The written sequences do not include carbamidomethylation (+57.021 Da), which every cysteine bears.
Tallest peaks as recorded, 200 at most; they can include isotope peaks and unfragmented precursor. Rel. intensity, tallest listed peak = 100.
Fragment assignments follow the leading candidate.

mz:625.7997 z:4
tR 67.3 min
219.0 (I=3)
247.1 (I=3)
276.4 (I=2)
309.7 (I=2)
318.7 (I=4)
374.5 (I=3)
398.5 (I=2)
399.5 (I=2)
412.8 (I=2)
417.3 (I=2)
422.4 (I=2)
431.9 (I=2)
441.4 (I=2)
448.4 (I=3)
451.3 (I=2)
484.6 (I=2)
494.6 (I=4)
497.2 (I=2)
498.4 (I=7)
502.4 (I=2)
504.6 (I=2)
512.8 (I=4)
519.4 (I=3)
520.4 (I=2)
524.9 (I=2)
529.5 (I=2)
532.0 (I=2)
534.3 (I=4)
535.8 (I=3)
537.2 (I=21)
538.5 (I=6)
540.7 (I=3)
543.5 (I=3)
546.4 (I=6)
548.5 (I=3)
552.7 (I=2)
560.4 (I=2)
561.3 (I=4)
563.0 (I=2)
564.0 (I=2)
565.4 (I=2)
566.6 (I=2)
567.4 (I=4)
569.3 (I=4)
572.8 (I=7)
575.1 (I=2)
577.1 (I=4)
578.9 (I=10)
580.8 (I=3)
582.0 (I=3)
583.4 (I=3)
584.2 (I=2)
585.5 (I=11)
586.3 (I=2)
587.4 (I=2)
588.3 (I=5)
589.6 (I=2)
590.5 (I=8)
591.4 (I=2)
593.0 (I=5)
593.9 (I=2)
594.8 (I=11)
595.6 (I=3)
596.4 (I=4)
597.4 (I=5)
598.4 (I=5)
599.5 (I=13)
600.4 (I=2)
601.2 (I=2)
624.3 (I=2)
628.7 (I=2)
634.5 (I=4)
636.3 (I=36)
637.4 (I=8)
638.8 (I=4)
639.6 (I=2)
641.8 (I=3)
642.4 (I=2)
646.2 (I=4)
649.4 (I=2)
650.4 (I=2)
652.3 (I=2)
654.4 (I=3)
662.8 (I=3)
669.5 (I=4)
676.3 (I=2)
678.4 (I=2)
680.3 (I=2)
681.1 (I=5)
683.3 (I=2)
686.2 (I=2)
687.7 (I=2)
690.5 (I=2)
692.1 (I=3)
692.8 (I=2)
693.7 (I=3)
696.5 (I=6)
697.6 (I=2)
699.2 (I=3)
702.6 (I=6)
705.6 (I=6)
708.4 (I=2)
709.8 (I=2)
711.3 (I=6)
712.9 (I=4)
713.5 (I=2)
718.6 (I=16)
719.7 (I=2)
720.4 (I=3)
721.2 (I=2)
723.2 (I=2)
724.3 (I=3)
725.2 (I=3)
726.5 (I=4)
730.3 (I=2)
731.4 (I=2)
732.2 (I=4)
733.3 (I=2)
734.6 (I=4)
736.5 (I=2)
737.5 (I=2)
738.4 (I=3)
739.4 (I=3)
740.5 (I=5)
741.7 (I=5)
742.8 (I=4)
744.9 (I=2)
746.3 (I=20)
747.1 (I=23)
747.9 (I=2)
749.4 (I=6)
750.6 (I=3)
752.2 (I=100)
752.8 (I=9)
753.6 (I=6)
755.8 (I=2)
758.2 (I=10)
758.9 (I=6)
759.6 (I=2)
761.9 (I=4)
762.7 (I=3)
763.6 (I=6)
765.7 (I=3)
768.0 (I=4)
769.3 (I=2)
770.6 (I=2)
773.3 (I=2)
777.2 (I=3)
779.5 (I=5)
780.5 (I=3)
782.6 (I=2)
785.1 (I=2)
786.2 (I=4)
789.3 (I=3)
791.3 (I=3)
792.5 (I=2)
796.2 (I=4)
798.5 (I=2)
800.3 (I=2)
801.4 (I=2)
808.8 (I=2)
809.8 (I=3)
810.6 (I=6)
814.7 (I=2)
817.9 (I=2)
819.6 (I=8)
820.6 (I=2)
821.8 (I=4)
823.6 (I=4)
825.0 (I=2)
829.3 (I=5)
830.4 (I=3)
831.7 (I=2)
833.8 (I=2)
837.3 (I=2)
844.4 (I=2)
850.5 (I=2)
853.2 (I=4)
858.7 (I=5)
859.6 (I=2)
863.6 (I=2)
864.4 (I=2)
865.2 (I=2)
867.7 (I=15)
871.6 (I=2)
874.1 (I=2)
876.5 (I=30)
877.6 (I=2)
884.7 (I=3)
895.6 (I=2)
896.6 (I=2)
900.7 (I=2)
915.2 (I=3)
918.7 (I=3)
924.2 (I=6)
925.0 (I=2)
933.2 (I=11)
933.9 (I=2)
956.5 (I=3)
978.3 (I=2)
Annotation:
y4 537.2
y5 636.3
y18+++ 718.6
y19+++ 752.2
b2 247.1
b14++ 819.6
b15++ 876.5
b16++ 933.2
y19-H2O+++ 746.3
b13-H2O++ 752.8
y5 M+1 637.4
Call: DMTFTHEGNKTFIDNLVNFEK
Probability correct: 99%
Other contenders: none found
Modifications: none | Theoretical neutral mass: 2499.1740 Da | Matched intensity: 29% | Bond coverage: 6 of 20

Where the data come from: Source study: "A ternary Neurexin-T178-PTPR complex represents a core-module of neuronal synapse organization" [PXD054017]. The study's record names Mus musculus and Rattus norvegicus. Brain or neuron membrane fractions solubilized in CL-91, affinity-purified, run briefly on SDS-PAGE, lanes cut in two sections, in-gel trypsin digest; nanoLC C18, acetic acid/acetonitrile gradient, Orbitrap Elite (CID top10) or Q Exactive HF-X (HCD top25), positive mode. Recorded for this sample: material: brain membrane fraction; genotype: NRX3 knockout; treatment: affinity purification with anti-NRX3; method: Orbitrap Elite, CID top10. The sample was digested using trypsin. Ion dissociation was performed by CID. Fragment tolerance: 0.5 m/z.